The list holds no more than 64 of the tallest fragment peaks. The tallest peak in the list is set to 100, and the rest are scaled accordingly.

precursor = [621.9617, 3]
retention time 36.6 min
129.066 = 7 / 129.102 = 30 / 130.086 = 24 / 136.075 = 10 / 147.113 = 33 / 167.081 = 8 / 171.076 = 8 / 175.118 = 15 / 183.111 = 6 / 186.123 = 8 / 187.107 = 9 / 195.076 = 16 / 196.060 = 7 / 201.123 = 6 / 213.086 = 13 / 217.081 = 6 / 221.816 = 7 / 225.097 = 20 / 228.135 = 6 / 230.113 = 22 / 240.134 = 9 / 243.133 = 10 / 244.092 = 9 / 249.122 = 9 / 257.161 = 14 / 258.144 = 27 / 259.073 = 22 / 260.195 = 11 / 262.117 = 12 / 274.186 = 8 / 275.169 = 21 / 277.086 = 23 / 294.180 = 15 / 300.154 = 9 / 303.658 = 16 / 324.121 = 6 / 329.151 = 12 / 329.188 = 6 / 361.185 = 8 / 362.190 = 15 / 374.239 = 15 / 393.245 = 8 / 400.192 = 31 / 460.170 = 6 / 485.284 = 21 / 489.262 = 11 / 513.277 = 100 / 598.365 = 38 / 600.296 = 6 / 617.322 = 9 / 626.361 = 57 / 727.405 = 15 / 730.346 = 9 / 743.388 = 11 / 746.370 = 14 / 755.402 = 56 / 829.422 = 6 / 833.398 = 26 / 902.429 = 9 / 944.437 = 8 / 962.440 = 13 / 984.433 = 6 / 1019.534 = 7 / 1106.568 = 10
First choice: RGDALIEM[Oxidation]ESEQDVQK [99%]
Mods: oxidation on M8 | Theoretical neutral mass: 1862.8680 Da | Precursor mass error: -2.5 ppm | Share of listed intensity explained: 67% | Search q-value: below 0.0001 | Source protein: G-rich sequence factor 1 (GRSF1, Q12849) | Taxon: Homo sapiens | Neutral mass: 1862.863 Da | Order not shown by the fragments: R1-D3
Labelled peaks:
m/z 147.11: y1
m/z 275.17: y2
m/z 374.24: y3
m/z 489.26: y4
m/z 617.32: y5
m/z 746.37: y6
m/z 833.40: y7
m/z 962.44: y8
m/z 329.15: b3
m/z 400.19: b4
m/z 513.28: b5
m/z 626.36: b6
m/z 755.40: b7
m/z 902.43: b8
m/z 129.10: y1-H2O
m/z 130.09: y1-NH3
m/z 257.16: y2-H2O
m/z 258.14: y2-NH3
m/z 600.30: y5-NH3
m/z 944.44: y8-H2O
m/z 485.28: a5
m/z 598.37: a6
m/z 727.41: a7
m/z 217.08: internal ES
m/z 228.14: internal VQ
m/z 243.13: internal IE
m/z 244.09: internal QD
m/z 259.07: internal EM[Oxidation]-H2O
m/z 277.09: internal EM[Oxidation]
m/z 300.15: internal DAL

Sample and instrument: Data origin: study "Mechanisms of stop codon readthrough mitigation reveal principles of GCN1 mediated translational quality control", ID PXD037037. The study's record names Caenorhabditis elegans and Homo sapiens. Protease used: trypsin. Measured on Q Exactive HF (HCD).